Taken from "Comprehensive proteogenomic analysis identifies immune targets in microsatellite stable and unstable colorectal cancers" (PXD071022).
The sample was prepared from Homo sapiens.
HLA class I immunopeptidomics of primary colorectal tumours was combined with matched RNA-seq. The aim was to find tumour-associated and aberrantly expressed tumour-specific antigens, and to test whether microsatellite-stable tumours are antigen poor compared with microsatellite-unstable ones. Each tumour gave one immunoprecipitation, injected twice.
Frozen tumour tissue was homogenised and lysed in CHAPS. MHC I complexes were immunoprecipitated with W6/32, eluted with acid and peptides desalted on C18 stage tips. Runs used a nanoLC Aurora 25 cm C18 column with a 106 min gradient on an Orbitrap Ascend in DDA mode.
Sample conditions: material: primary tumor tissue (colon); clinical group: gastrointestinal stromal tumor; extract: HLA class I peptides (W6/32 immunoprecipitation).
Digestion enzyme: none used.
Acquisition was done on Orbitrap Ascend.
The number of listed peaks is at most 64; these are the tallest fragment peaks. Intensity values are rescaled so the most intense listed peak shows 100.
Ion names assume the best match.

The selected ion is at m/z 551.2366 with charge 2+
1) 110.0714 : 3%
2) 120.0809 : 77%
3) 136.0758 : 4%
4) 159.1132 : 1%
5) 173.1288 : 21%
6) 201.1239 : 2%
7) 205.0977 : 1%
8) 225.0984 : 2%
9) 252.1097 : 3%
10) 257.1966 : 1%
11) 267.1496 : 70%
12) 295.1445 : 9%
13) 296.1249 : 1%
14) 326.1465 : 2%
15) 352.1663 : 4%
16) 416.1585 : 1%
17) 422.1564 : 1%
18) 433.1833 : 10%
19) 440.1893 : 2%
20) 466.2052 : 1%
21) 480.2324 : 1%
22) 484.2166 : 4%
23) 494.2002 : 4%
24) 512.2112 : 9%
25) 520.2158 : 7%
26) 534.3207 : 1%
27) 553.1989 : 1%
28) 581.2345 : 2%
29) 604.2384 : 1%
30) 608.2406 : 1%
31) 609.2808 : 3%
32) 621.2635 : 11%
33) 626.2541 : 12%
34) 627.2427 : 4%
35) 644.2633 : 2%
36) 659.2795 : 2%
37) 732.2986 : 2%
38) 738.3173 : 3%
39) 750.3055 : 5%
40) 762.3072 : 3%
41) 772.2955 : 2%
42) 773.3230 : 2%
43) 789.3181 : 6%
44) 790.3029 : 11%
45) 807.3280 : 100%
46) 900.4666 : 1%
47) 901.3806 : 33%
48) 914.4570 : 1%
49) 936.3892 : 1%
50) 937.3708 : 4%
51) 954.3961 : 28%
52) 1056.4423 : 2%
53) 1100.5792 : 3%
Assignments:
296.1249	y2 +NY
433.1833	y3 +H
520.2158	y4 +S
621.2635	y5 +T
750.3055	y6 +E
807.3280	y7 +G
954.3961	y8 +F
295.1445	b2 +FF
352.1663	b3 +G
416.1585	y3-NH3
604.2384	y5-NH3
732.2986	y6-H2O
789.3181	y7-H2O
790.3029	y7-NH3
936.3892	y8-H2O
937.3708	y8-NH3
267.1496	a2
205.0977	FG internal
225.0984	SH internal
252.1097	HN internal
326.1465	TSH internal
440.1893	TSHN internal
110.0714	Imm-H
120.0809	Imm-F
136.0758	Imm-Y
Interpretation: FFGETSHNY [0.99]
Molecular formula: C51H64N12O16
Monoisotopic mass: 1100.4563 Da
Precursor mass error: +2.1 ppm
Matched intensity: 74%
Cleavages seen: 7 of 8
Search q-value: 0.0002
Protein match: Matrin-3 (MATR3, P43243)
Protein positions: 235-243
Taxon: Homo sapiens